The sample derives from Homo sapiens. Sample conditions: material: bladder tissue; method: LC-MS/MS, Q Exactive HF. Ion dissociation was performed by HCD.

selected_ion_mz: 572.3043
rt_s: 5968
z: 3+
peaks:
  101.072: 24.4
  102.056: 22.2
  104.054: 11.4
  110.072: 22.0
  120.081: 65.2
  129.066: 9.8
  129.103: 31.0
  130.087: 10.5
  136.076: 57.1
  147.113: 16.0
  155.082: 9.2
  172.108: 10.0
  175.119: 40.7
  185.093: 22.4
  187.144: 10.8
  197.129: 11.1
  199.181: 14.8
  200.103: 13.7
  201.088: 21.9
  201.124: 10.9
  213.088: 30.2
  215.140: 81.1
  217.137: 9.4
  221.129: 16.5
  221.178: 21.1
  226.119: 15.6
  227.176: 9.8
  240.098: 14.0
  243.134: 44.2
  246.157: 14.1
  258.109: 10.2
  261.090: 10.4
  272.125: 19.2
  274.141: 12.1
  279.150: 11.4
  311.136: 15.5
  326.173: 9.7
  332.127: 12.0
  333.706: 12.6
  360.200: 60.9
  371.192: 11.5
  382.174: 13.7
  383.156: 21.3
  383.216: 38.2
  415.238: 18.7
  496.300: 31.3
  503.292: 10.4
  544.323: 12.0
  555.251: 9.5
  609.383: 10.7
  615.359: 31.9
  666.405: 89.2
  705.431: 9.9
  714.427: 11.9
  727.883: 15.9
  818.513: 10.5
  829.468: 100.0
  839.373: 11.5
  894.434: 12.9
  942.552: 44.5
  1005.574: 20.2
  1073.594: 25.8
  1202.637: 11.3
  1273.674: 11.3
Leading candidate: IEQAAEMLYGLIHAR (very high)
Monoisotopic mass: 1713.8872 Da | Precursor mass error: +2.2 ppm | Cleavages seen: 13 of 14 | Taxon: Homo sapiens | Neutral mass: 1713.891 Da
Annotation: y1 = 175.119, y2 = 246.157, y3 = 383.216, y4 = 496.300, y5 = 609.383, y6 = 666.405, y6²⁺ = 333.706, y7 = 829.468, y7²⁺ = 415.238, y8 = 942.552, y9 = 1073.594, y10 = 1202.637, y11 = 1273.674, b2 = 243.134, b3 = 371.192, y13-H2O²⁺ = 727.883, a2 = 215.140, int(QA-CO) = 172.108, int(LI-CO) = 199.181, int(QA) = 200.103, int(AE) = 201.088, int(LI) = 227.176, int(EQ-H2O) = 240.098, int(EQ) = 258.109, int(EM) = 261.090, int(AAE) = 272.125, int(AEM) = 332.127, imm Q = 101.072, imm E = 102.056, imm M = 104.054, imm H = 110.072, imm Y = 136.076